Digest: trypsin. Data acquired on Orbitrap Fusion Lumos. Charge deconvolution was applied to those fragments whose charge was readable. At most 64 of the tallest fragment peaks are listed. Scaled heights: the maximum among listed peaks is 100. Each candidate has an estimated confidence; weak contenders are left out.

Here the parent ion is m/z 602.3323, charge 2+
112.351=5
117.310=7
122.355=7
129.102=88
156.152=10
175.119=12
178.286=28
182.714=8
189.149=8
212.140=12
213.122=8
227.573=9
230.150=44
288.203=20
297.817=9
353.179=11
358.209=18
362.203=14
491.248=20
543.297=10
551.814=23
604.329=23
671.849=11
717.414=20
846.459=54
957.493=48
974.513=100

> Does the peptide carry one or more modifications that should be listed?
No, there is none to report.

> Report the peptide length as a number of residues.
The peptide is 11 residues long.

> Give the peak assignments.
974.513 y9, 129.102 y1-H2O, 846.459 y8, 957.493 y9-NH3, 230.150 b2, 551.814 y10^2, 604.329 y6, 717.414 y7, 491.248 y5, 358.209 b3, 362.203 y4, 212.140 b2-H2O, 543.297 y10-NH3^2, 213.122 b2-NH3

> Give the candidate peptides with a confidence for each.
TKQELLEGSAK
Conf.: 0.99